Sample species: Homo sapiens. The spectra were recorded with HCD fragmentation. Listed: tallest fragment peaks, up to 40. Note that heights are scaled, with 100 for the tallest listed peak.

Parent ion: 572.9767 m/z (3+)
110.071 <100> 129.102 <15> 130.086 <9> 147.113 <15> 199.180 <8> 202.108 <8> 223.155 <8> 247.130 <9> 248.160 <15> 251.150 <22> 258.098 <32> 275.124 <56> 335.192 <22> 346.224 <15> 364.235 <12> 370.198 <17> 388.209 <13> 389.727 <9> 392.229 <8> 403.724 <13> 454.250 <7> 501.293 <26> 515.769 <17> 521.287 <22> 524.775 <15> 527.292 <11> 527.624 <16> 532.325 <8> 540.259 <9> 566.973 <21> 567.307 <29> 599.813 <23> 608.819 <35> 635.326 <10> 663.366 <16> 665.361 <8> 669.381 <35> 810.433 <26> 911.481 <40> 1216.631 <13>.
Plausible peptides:
1. HHLIPAHTFTNISTK (near certain, 99%)
Calculated monoisotopic mass: 1715.9107 Da
Error: -1.4 ppm
Bonds covered: 12 of 14
Source protein: Endonuclease/exonuclease/phosphatase family domain-containing protein 1 (EEPD1, Q7L9B9)
Position in protein: 467-481
Measured neutral mass: 1715.908 Da
Order taken from the database: P5-A6, T10-N11
Marked peaks:
110.071 <100>[immonium H] 129.102 <15>[y1-H2O] 130.086 <9>[y1-NH3] 147.113 <15>[y1] 199.180 <8>[?] 202.108 <8>[?] 223.155 <8>[?] 247.130 <9>[a2] 248.160 <15>[y2] 251.150 <22>[b4(2+)] 258.098 <32>[?] 275.124 <56>[b2] 335.192 <22>[y3] 346.224 <15>[?] 364.235 <12>[int HLI] 370.198 <17>[b3-H2O] 388.209 <13>[b3] 389.727 <9>[?] 392.229 <8>[?] 403.724 <13>[b7(2+)] 454.250 <7>[b8(2+)] 501.293 <26>[b4] 515.769 <17>[y9-H2O(2+)] 521.287 <22>[?] 524.775 <15>[y9(2+)] 527.292 <11>[y14(3+)] 527.624 <16>[y14(3+)+i] 532.325 <8>[?] 540.259 <9>[?] 566.973 <21>[parent-H2O(3+)] 567.307 <29>[parent-NH3(3+)] 599.813 <23>[y11-H2O(2+)] 608.819 <35>[y11(2+)] 635.326 <10>[b11(2+)] 663.366 <16>[y6] 665.361 <8>[y12(2+)] 669.381 <35>[b6] 810.433 <26>[y7] 911.481 <40>[y8] 1216.631 <13>[y11].